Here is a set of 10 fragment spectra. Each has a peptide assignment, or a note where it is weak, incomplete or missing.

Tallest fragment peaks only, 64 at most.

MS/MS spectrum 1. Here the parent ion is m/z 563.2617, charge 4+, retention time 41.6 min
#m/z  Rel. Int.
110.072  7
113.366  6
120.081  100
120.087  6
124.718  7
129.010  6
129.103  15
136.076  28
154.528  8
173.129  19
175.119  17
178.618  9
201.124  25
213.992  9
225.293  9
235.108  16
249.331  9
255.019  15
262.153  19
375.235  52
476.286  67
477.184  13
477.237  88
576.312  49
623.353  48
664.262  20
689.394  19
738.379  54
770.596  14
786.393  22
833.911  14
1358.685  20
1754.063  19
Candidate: ANHSSHQEDTYGALDFTLSR with an M+1 precursor - high, 90%
Modifications: none
Explained intensity: 68%
Taxon: Homo sapiens
Measured neutral mass: 2249.018 Da (M+1 peak)
Ions assigned: imm F = 120.081; int(LDFT) = 477.237; y4 = 476.286; y6 = 738.379; y3 = 375.235; y5 = 623.353; imm Y = 136.076; int(LS) = 201.124; y12 = 1358.685; b12^2+ = 664.262; int(LS-CO) = 173.129; y2 = 262.153; y1 = 175.119; imm H = 110.072

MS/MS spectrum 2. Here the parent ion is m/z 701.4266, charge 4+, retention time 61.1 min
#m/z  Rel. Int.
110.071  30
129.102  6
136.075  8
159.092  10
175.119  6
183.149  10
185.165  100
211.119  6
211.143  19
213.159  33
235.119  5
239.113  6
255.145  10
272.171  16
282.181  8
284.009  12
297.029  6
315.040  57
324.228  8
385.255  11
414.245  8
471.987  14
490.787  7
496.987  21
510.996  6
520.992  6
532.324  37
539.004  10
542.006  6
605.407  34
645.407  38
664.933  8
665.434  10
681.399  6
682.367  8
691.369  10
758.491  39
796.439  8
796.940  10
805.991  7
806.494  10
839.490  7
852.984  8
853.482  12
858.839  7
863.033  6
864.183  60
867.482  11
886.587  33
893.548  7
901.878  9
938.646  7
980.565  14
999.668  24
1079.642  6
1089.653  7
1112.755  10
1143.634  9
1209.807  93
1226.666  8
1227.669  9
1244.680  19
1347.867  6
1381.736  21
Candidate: VLSVARPGLWLYTHPLIKLLFLPR - very high, 99%
Modifications: none
Explained intensity: 66%
Taxon: Homo sapiens
Measured neutral mass: 2801.677 Da
Ions assigned: a2 = 185.165; y10 = 1209.807; y22^3+ = 864.183; y6 = 758.491; y5 = 645.407; y4 = 532.324; y10^2+ = 605.407; b2 = 213.159; y7 = 886.587; imm H = 110.071; y8 = 999.668; int(PL) = 211.143; y2 = 272.171; y3 = 385.255; int(PL-CO) = 183.149; y9 = 1112.755; y13^2+ isotope = 806.494; y2-NH3 = 255.145; imm W = 159.092; y23^3+ = 901.878; int(SVAR) = 414.245; b3-H2O = 282.181; int(PLI) = 324.228; imm Y = 136.075; b9 = 893.548; y13^2+ = 805.991; int(TH) = 239.113; y1 = 175.119; b10 = 1079.642; int(TH-CO) = 211.119; int(HP) = 235.119

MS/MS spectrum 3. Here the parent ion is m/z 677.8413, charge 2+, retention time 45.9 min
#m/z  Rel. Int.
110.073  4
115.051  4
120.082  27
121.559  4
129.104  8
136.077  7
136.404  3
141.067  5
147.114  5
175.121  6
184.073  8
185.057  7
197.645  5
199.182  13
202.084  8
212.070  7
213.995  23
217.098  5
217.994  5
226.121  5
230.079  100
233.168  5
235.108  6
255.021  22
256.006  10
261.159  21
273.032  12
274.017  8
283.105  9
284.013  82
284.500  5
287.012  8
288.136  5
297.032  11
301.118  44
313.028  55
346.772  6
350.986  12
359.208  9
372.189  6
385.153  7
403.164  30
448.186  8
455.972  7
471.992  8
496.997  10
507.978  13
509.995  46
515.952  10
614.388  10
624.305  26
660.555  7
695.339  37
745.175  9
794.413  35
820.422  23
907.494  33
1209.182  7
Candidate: NN(deam)AFIVASFENK - moderate, 65%; or N(deam)NAFIVASFENK - very low, 30%
Too few site-determining ions to place the modification firmly.
Taxon: Homo sapiens
Measured neutral mass: 1353.668 Da
Ions assigned under the best match: b2 = 230.079; b3 = 301.118; y6 = 695.339; y7 = 794.413; y8 = 907.494; imm F = 120.082; y5 = 624.305; y2 = 261.159; b3-H2O = 283.105; b4 = 448.186; y1-H2O = 129.104; a2 = 202.084; b2-H2O = 212.070; y3-H2O = 372.189; y1 = 147.114

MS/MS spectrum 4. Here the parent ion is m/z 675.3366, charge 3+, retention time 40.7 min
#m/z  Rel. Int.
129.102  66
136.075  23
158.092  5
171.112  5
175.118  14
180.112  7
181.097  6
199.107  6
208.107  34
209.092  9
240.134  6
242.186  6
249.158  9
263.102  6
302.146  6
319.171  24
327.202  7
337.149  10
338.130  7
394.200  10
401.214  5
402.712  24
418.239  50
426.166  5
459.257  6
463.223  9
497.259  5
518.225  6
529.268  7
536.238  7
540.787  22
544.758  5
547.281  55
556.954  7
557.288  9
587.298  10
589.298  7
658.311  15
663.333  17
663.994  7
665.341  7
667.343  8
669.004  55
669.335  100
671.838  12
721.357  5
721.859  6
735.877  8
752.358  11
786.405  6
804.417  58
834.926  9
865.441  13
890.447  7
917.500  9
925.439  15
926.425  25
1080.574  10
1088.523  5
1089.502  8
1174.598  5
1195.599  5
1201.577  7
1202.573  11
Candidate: QPEPTKFDYLKEEVGSR with an M+1 precursor - high, 90%
Modifications: none
Explained intensity: 81%
Taxon: Homo sapiens
Measured neutral mass: 2022.988 Da (M+1 peak)
Ions assigned: precursor-NH3^3+ = 669.335; y7 = 804.417; precursor-H2O^3+ = 669.004; y5 = 547.281; y4 = 418.239; b2-H2O = 208.107; b8-NH3 = 926.425; y3 = 319.171; y7^2+ = 402.712; imm Y = 136.075; y9^2+ = 540.787; b8-H2O = 925.439; y6-H2O = 658.311; y1 = 175.118; y11^2+ = 671.838; int(PTKFDY) = 752.358; b10-NH3 = 1202.573; b3-H2O = 337.149; y9 = 1080.574; y7-NH3^2+ = 394.200; y8 = 917.500; y14^3+ isotope = 557.288; b8-H2O^2+ = 463.223; b2-NH3 = 209.092; y14^2+ = 834.926; y12^2+ = 735.877; b11-H2O^2+ = 665.341; y14^3+ = 556.954; y5-H2O = 529.268; y10-H2O^2+ = 589.298; y15-H2O^2+ = 890.447; int(PTK) = 327.202; b3-NH3 = 338.130; b10-H2O = 1201.577; b5-NH3 = 536.238; int(PT) = 199.107; y13^2+ = 786.405; y8^2+ = 459.257; int(LK) = 242.186; int(FD) = 263.102; y3-NH3 = 302.146; int(PT-H2O) = 181.097; int(FDY) = 426.166; y10 = 1195.599; y1-NH3 = 158.092; y4-NH3 = 401.214; b9-H2O^2+ = 544.758; int(PT-CO) = 171.112

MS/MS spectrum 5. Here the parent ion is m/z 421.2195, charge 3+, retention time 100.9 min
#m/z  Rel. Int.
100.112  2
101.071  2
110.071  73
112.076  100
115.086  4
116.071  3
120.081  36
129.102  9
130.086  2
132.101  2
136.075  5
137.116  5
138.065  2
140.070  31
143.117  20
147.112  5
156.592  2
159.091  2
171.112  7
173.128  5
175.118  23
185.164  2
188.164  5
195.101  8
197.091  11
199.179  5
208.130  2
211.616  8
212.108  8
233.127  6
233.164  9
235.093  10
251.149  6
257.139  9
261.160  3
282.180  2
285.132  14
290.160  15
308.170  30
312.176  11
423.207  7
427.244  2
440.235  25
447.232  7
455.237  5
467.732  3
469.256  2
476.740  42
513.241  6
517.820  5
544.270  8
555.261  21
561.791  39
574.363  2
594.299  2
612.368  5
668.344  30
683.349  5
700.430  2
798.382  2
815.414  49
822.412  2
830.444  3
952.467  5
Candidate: (ac)-PGLHFIDQHR - very high, 99%
Modifications: acetylation on the N-terminus
Explained intensity: 83%
Taxon: Homo sapiens
Measured neutral mass: 1260.637 Da
Ions assigned: a1 = 112.076; imm H = 110.071; y6 = 815.414; y7^2+ = 476.740; y9^2+ = 561.791; imm F = 120.081; b1 = 140.070; y5 = 668.344; int(GLH) = 308.170; y3 = 440.235; y1 = 175.118; y4 = 555.261; int(GL-CO) = 143.117; int(HF) = 285.132; b2 = 197.091; y2 = 312.176; int(FI-CO) = 233.164; int(HF-CO) = 257.139; b9^2+ = 544.270; y3-NH3^2+ = 212.108; y3-NH3 = 423.207; b4 = 447.232; int(GL) = 171.112; int(HFID) = 513.241; int(LH) = 251.149; int(GLHF) = 455.237; y7 = 952.467; y7-H2O^2+ = 467.732; int(FI) = 261.160; b7 = 822.412; a3 = 282.180; y6-NH3 = 798.382; y2^2+ = 156.592; imm Q = 101.071; b5 = 594.299

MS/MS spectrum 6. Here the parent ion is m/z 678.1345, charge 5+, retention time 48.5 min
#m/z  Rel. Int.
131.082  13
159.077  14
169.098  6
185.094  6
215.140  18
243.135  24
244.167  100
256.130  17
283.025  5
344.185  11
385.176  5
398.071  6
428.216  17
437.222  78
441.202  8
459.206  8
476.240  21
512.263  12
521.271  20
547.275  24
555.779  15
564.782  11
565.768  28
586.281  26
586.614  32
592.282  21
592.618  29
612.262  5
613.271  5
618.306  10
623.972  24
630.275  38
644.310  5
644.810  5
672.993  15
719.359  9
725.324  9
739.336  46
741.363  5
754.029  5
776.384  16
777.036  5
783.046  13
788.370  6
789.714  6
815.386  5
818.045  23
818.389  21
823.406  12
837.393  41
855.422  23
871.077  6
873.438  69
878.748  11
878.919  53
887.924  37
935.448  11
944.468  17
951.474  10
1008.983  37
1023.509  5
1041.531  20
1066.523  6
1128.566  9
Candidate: FGAYM(ox)QVHIQNDGPVTIELESPAPGTATSDPK - high, 90%
Modifications: oxidation on M5
Explained intensity: 66%
Taxon: Homo sapiens
Measured neutral mass: 3385.636 Da
Ions assigned: y2 = 244.167; y9^2+ = 437.222; y9 = 873.438; b16-H2O^2+ = 878.919; b13^2+ = 739.336; b15^2+ = 837.393; b18^2+ = 1008.983; b16^2+ = 887.924; int(IE) = 243.135; y5 = 547.275; y9-H2O = 855.422; y11^2+ = 521.271; y11 = 1041.531; int(TI) = 215.140; y10 = 944.468; y4-H2O = 428.216; int(SPA) = 256.130; y8 = 776.384; y12-H2O^2+ = 555.779; int(GT) = 159.077; int(GT-CO) = 131.082; y11-H2O^2+ = 512.263; int(TIE) = 344.185; y12^2+ = 564.782; b17-H2O^2+ = 935.448; y6 = 618.306; y7 = 719.359; y12 = 1128.566; int(PA) = 169.098; int(SP) = 185.094; b11-H2O^2+ isotope = 644.810; y15-H2O^2+ = 741.363; b11-H2O^2+ = 644.310; int(ESPA) = 385.176; y11-H2O = 1023.509

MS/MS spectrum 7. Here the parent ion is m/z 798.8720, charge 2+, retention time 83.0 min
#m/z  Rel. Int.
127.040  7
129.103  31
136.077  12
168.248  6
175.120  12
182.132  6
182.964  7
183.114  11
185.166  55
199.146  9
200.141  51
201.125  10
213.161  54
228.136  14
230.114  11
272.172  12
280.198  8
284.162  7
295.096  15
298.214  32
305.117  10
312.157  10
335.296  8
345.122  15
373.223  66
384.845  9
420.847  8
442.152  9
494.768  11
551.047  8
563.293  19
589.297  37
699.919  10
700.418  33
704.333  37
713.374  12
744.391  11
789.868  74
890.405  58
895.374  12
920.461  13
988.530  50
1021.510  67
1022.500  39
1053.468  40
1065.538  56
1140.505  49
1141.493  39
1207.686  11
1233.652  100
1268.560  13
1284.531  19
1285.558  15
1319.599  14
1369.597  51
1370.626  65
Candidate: QVTQSYWDTN(deam)PTR - very high, 99%
Modifications: deamidation on N10
Explained intensity: 33%
Taxon: Homo sapiens
Measured neutral mass: 1595.729 Da
Ions assigned: precursor-H2O^2+ = 789.868; y3 = 373.223; y7 = 890.405; a2 = 200.141; y11 = 1369.597; y9 = 1140.505; y8 = 1053.468; y5 = 589.297; b2 = 228.136; y10 = 1268.560; imm Y = 136.077; y1 = 175.120; b3-NH3 = 312.157

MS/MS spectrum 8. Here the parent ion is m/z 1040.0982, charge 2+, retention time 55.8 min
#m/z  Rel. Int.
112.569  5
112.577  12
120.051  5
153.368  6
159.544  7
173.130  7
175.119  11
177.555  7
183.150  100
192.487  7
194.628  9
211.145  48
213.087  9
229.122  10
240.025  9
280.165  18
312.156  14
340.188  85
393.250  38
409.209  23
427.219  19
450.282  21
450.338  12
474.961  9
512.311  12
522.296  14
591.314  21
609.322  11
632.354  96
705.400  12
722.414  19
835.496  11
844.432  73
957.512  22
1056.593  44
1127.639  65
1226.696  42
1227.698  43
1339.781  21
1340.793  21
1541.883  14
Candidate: PIESLSLIVAVIPDVVQMR - very high, 99%
Modifications: none
Explained intensity: 77%
Taxon: Homo sapiens
Measured neutral mass: 2078.182 Da
Ions assigned: a2 = 183.150; y5 = 632.354; b3 = 340.188; y7 = 844.432; y10 = 1127.639; b2 = 211.145; y9 = 1056.593; y11 isotope = 1227.698; y11 = 1226.696; b4-H2O = 409.209; y8 = 957.512; y12 isotope = 1340.793; y12 = 1339.781; b7-H2O = 722.414; b4 = 427.219; int(PDV) = 312.156; b5-H2O = 522.296; b6-H2O = 609.322; y1 = 175.119; b8-H2O = 835.496; int(PD) = 213.087

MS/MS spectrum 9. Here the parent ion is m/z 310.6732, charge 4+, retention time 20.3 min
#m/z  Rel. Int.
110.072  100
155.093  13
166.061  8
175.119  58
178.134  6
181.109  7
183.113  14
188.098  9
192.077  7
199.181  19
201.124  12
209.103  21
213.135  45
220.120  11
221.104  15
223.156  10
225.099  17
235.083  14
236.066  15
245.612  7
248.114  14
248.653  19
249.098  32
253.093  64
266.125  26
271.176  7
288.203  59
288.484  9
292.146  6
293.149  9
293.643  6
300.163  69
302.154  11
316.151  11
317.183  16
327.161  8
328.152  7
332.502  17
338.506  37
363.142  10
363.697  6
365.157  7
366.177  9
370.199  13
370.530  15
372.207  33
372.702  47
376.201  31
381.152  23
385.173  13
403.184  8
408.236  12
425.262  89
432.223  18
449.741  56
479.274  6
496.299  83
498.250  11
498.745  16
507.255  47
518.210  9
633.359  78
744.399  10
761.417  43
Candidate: LLDHQHAHIR - very high, 99%
Modifications: none
Explained intensity: 74%
Taxon: Homo sapiens
Measured neutral mass: 1238.664 Da
Ions assigned: imm H = 110.072; y3 = 425.262; y4 = 496.299; y5 = 633.359; y7^3+ = 300.163; int(DH) = 253.093; y2 = 288.203; y1 = 175.119; y7^2+ = 449.741; y8^2+ = 507.255; y6-NH3^2+ = 372.702; y3^2+ = 213.135; y6 = 761.417; y8^3+ = 338.506; y9^3+ = 376.201; int(HQ) = 266.125; int(DHQ) = 381.152; int(HA) = 209.103; y4^2+ = 248.653; a2 = 199.181; int(DH-CO) = 225.099; y5^2+ = 317.183; y8-NH3^2+ = 498.745; y3-NH3 = 408.236; y8-H2O^2+ = 498.250; int(DHQH) = 518.210; int(LDH) = 366.177; int(HQH) = 403.184; int(HA-CO) = 181.109; y2-NH3 = 271.176; y4-NH3 = 479.274

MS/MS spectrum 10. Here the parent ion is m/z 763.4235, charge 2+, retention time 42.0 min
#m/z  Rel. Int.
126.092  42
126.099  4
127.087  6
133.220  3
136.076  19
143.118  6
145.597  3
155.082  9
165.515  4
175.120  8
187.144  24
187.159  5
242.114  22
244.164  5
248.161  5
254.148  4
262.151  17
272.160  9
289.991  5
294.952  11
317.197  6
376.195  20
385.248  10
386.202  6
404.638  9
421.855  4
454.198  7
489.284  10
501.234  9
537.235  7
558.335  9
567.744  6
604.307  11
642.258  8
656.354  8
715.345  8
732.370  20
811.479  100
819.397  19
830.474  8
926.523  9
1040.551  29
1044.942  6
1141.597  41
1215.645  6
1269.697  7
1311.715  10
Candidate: (ac)-TIKTNDPGVLQAAR - very high, 99%
Modifications: acetylation on the N-terminus
Explained intensity: 36%
Taxon: Homo sapiens
Measured neutral mass: 1524.832 Da
Ions assigned: y8 = 811.479; y11 = 1141.597; y10 = 1040.551; b3 = 385.248; y9 = 926.523; y5 = 558.335; y1 = 175.120; y12 = 1269.697; y3 = 317.197

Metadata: The specimen is from Homo sapiens. The digestion used trypsin. Method used for fragmentation: HCD.